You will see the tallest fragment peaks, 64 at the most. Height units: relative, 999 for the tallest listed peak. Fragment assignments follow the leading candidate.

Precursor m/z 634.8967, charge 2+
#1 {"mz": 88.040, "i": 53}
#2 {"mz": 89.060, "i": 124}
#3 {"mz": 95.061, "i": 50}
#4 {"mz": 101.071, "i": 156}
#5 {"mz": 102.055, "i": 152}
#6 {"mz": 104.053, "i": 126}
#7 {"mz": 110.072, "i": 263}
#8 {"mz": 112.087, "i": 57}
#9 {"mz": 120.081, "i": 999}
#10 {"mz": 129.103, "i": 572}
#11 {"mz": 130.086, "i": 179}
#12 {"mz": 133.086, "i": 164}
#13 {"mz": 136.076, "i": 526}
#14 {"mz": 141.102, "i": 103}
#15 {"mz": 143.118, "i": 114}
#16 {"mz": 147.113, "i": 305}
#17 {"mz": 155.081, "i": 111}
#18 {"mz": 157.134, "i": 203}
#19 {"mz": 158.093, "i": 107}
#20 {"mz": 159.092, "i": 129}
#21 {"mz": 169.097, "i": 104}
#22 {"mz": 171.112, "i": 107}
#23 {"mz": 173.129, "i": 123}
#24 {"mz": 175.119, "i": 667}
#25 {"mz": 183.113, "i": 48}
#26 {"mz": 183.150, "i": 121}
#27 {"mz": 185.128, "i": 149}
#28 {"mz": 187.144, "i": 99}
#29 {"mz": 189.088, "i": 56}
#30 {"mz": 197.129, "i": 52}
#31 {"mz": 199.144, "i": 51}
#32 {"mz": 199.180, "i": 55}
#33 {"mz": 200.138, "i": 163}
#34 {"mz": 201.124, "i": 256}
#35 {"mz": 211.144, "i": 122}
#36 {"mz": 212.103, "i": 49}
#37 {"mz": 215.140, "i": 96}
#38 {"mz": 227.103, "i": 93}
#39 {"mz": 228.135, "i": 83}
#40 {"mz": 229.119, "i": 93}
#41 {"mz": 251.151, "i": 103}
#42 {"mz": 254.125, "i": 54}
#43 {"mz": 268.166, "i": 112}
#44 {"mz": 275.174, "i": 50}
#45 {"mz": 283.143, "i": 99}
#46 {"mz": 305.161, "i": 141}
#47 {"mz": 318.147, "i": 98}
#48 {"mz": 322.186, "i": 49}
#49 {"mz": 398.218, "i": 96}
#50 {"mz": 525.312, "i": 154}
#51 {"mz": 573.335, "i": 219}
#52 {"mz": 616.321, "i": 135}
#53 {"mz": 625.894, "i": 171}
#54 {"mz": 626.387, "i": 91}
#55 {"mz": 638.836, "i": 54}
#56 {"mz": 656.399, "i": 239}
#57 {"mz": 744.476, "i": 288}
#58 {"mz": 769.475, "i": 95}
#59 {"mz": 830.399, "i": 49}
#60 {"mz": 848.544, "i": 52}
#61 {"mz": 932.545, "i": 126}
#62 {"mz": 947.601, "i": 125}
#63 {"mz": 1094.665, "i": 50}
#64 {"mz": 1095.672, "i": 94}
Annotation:
112.087: immonium R-NH3
120.081: immonium F
158.093: y1-NH3
175.119: y1
305.161: y2-NH3
322.186: y2
525.312: b4
625.894: p-H2O^2
626.387: p-NH3^2
744.476: y6
848.544: b7
947.601: b8
1094.665: b9
Sequence: [Formyl]-LINRPIIVFR - 35%
Neutral mass: 1267.779 Da

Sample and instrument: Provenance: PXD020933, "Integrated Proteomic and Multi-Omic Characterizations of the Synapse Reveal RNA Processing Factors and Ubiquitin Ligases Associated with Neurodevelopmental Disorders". Species in the dataset: Homo sapiens and Mus musculus. The sample: strain: hiPSC-derived induced neurons; material: induced neurons; time: 3 weeks; extract: postsynaptic density fraction. Enzymatic digestion was performed using trypsin. MS instrument: Q Exactive | fragmentation: HCD.